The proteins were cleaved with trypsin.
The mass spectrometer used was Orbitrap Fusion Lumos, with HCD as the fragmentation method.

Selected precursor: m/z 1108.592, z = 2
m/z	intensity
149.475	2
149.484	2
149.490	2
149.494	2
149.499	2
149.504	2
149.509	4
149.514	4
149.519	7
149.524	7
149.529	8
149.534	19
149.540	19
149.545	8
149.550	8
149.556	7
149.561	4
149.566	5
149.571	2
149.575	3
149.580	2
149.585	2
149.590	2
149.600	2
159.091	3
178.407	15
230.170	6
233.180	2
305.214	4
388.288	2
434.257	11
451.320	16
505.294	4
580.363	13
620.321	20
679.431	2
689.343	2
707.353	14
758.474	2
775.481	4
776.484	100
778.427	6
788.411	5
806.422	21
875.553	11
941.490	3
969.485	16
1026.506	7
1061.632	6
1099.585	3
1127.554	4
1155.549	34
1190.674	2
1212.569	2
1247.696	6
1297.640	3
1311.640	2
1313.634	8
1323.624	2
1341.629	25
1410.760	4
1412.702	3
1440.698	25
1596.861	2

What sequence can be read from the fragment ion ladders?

A neutral mass of 2215.169 Da follows from the precursor at m/z 1108.592 with charge 2+.

With water plus a proton (19.018) as the starting point, the y ladder from the C-terminus reads:
y1 451.320: +432.302 = K(+304.21)
y2 580.363: +129.043 = E
y3 679.431: +99.068 = V
y4 776.484: +97.053 = P
y5 875.553: +99.069 = V
y6 1061.632: +186.079 = W
y7 1190.674: +129.042 = E
y8 1247.696: +57.022 = G
y9 1410.760: +163.064 = Y
y11 1596.861: +186.101 = a gap, perhaps S + V
Remaining mass between the last y ion and MH+: 619.32 = a gap, perhaps E + W, after taking off the terminal +304.21

b series, read from the N-terminus, starting from a proton (1.007):
b1 434.257: +433.250 = E with the terminal +304.21
b2 505.294: +71.037 = A
b3 620.321: +115.027 = D
b4 707.353: +87.032 = S
b5 806.422: +99.069 = V
b6 969.485: +163.063 = Y
b7 1026.506: +57.021 = G
b8 1155.549: +129.043 = E
b9 1341.629: +186.080 = W
b10 1440.698: +99.069 = V

matched_peptide = [+304.2071]-EADSVYGEWVPVEK[+304.2071]; calculated_mass = 2215.166 Da.

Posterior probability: 99%
Fragment ions:
| m/z | ion |
|---|---|
| 776.484 | y_4 |
| 1155.549 | b_8 |
| 1341.629 | b_9 |
| 1440.698 | b_10 |
| 806.422 | b_5 |
| 620.321 | b_3 |
| 969.485 | b_6 |
| 451.320 | y_1 |
| 707.353 | b_4 |
| 580.363 | y_2 |
| 875.553 | y_5 |
| 434.257 | b_1 |
| 1313.634 | a_9 |
| 1026.506 | b_7 |
| 1247.696 | y_8 |
| 778.427 | a_5 |
| 1061.632 | y_6 |
| 788.411 | b_5-H2O |
| 505.294 | b_2 |
| 1410.760 | y_9 |
| 1127.554 | a_8 |
| 305.214 | intact tag |
| 1412.702 | a_10 |
| 159.091 | immonium W |
| 1099.585 | parent-H2O++ |
| 941.490 | a_6 |
| 758.474 | y_4-H2O |
| 689.343 | b_4-H2O |
| 1323.624 | b_9-H2O |
| 679.431 | y_3 |
| 1596.861 | y_11 |
| 1190.674 | y_7 |